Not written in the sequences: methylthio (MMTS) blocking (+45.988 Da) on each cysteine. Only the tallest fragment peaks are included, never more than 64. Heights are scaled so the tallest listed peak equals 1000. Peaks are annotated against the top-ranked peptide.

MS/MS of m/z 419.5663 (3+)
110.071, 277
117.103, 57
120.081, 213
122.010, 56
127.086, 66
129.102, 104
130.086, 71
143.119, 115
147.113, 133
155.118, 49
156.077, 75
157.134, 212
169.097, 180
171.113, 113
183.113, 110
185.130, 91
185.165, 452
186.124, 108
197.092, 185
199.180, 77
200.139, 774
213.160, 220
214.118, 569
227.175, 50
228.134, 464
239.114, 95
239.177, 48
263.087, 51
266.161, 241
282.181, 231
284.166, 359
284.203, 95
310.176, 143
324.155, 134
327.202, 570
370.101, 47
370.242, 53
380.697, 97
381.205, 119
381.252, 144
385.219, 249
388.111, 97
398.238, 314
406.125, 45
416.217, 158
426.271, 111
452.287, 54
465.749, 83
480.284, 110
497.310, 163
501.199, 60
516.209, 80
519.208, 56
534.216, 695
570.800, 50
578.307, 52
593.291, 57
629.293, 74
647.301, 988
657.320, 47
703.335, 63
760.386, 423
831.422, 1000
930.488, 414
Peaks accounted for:
ion	m/z
y1	147.11
y3	385.22
y4	534.22
y5	647.30
y5++	324.16
y6	760.39
y6++	380.70
y7	831.42
y7++	416.22
y8	930.49
y8++	465.75
b2	214.12
b3	327.20
b4	426.27
b5	497.31
y1-H2O	129.10
y1-NH3	130.09
y2-H2O	266.16
y4-H2O	516.21
y5-H2O	629.29
y10-NH3++	570.80
b2-NH3	197.09
b3-NH3	310.18
b5-NH3	480.28
a2	186.12
internal VA-CO	143.12
internal AI-CO	157.13
internal VA	171.11
internal AI	185.13
internal LV-CO	185.17
internal IL-CO	199.18
internal NL-CO	200.14
internal LV	213.16
internal IL	227.18
internal NL	228.13
internal TH	239.11
internal LC	263.09
internal CTH-H2O	370.10
internal CTH	388.11
internal NLVA	398.24
internal LCTH	501.20
imm(H)	110.07
Suggested sequence: VNLVAILCTHK (0.99)
PTMs: only the fixed ones | Chemical formula: C55H97N15O14S2 | Calculated monoisotopic mass: 1255.6781 Da | Mass error: -0.8 ppm | Intensity explained: 82% | Backbone bonds with an ion: 8 of 10 | Residues the ladder does not order: V1-N2, T9-H10

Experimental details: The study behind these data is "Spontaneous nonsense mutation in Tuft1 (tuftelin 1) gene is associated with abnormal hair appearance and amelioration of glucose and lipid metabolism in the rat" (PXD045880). Biological source: Rattus norvegicus. Sample details: strain: BXH6 recombinant inbred; material: liver; genotype: wild type. Cleaved with trypsin. Acquired on Orbitrap Exploris 480 with HCD.